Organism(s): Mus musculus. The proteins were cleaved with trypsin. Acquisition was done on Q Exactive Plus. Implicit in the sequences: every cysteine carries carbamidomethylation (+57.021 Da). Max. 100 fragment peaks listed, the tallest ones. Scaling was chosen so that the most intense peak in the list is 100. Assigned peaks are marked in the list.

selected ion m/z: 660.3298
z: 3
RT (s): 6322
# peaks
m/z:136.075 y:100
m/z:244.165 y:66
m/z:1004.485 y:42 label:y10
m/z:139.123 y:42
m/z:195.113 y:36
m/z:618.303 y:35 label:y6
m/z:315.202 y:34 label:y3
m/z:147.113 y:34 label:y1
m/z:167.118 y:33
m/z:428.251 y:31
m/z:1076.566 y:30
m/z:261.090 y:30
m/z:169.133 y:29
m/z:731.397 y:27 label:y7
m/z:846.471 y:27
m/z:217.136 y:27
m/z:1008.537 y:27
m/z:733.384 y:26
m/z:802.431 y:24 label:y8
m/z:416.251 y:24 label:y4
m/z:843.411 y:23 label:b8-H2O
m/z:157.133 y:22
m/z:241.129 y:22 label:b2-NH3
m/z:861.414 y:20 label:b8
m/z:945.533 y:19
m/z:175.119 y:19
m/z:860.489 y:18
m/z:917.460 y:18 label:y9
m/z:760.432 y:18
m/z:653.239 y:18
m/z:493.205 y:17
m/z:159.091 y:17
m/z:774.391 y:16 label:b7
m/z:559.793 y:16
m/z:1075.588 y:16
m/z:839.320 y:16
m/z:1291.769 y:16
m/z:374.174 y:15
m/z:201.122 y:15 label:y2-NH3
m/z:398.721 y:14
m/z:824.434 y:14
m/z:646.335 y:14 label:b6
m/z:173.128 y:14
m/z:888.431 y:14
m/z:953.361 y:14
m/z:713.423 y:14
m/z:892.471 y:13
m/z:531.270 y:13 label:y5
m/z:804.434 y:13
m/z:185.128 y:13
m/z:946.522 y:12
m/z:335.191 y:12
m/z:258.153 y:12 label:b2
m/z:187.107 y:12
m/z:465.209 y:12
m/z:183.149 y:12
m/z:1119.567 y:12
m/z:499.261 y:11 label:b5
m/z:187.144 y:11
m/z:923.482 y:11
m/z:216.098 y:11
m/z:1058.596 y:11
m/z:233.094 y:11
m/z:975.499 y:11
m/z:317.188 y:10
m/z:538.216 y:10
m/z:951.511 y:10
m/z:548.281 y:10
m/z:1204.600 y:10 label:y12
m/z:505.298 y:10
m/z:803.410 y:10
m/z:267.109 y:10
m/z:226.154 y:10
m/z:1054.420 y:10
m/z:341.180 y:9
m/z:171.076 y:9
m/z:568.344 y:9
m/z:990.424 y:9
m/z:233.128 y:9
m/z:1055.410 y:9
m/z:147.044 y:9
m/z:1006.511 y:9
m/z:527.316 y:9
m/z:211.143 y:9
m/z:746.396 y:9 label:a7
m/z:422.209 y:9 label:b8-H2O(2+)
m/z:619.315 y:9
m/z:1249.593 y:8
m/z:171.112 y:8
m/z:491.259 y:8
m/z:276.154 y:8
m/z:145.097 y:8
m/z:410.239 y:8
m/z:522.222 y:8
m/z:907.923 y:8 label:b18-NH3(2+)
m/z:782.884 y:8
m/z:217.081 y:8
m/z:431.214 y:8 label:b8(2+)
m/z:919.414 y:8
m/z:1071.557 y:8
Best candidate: TRPGSFQSLSDALSDTPAK picked at isotope +1
Est. probability: 0.85
PTMs: none
Backbone bonds with an ion: 14 of 18
Species: Mus musculus
Measured neutral mass: 1977.968 Da (M+1 peak)